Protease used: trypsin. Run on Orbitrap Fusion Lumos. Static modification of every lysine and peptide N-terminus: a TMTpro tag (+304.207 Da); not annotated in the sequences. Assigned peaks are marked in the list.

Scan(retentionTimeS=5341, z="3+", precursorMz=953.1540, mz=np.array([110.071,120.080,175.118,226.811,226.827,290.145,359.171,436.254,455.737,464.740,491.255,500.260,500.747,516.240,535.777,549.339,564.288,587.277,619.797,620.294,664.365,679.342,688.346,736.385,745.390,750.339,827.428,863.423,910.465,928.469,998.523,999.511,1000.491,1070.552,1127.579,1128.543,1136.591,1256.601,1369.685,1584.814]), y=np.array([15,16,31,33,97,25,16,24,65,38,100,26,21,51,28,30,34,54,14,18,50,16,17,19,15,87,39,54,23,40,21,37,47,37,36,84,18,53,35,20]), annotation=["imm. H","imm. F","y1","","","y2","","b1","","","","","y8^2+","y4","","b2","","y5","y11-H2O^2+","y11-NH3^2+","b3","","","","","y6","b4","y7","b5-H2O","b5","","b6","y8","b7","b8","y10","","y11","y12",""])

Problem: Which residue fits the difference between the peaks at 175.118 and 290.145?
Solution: They sit 115.027 apart, and that matches aspartate (D) (residue mass 115.027).

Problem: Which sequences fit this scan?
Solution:
- MIDYTAAGFTLLQGAHLYAPEDR	99%

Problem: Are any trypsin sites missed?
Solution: None.

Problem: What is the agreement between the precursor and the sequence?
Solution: Theoretical m/z = 953.1553, thus error = -1.4 ppm.